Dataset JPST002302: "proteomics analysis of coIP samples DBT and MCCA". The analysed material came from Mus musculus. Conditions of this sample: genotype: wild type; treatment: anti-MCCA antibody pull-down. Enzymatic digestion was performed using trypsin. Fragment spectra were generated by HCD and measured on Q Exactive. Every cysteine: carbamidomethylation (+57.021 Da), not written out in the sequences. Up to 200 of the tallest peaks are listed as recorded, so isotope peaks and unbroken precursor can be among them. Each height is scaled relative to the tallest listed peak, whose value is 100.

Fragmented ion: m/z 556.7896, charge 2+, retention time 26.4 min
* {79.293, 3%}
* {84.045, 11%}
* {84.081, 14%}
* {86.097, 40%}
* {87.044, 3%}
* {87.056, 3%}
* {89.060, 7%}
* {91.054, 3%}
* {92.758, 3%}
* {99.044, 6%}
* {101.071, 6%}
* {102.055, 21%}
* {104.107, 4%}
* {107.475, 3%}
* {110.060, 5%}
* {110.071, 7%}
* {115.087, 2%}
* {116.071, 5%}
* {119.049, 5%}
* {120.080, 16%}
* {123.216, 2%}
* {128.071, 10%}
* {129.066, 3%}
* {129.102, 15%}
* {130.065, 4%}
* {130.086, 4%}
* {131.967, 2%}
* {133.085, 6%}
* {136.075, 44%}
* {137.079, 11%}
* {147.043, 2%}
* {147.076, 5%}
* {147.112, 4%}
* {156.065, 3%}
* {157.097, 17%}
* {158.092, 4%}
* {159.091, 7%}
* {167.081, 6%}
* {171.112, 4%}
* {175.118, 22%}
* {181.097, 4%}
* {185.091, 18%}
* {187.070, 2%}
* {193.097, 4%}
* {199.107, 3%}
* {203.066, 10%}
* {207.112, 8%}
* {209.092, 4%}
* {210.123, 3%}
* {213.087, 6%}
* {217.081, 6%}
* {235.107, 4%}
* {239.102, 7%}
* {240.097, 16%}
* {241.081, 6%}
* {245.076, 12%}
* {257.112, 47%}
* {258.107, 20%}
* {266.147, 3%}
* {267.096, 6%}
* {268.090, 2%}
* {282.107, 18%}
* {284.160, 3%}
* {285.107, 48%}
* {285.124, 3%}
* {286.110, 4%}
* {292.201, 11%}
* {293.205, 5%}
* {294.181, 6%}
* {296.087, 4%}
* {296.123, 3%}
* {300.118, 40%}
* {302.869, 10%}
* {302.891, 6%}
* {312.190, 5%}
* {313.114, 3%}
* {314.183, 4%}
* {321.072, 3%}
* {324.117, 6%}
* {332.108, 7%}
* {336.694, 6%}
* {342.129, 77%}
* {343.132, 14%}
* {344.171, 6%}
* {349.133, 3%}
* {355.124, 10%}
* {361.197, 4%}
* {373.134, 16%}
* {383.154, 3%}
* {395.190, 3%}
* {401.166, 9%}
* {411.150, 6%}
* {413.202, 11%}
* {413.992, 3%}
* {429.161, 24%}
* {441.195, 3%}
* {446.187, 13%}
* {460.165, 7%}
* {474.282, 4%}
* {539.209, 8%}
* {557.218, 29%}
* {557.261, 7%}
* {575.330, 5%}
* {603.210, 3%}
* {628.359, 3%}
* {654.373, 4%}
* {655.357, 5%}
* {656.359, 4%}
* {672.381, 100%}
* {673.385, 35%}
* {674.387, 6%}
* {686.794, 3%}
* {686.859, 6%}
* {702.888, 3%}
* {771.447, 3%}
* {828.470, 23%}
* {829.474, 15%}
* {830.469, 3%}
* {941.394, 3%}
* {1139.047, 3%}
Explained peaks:
175.118  y(1) +R
361.197  y(2) +W
474.282  y(3) +L
575.330  y(4) +T
672.381  y(5) +P
336.694  y(5)^2
771.447  y(6) +V
828.470  y(7) +G
156.065  b(1) +(+26)-E
285.107  b(2) +E
342.129  b(3) +G
441.195  b(4) +V
158.092  y(1)-NH3
344.171  y(2)-NH3
654.373  y(5)-H2O
655.357  y(5)-NH3
267.096  b(2)-H2O
324.117  b(3)-H2O
128.071  a(1)
257.112  a(2)
413.202  a(4)
129.102  internal GV-CO
157.097  internal GV
171.112  internal PT-CO
181.097  internal PT-H2O
187.070  internal EG
199.107  internal PT
294.181  internal PTL-H2O
312.190  internal PTL
84.045  immonium E-H2O
86.097  immonium L/I
102.055  immonium E
159.091  immonium W
286.110  b(2) iso1
343.132  b(3) iso1
656.359  y(5)-NH3 iso1
673.385  y(5) iso1
674.387  y(5) iso2
829.474  y(7) iso1
Sequence: (+26)-EEGVPTLWR
Estimated confidence: high, 85%
Precursor mass error: -1.4 ppm
Backbone bonds with an ion: 8 of 8
Organism: Mus musculus
Observed mass: 1111.565 Da
Residues the ladder does not order: none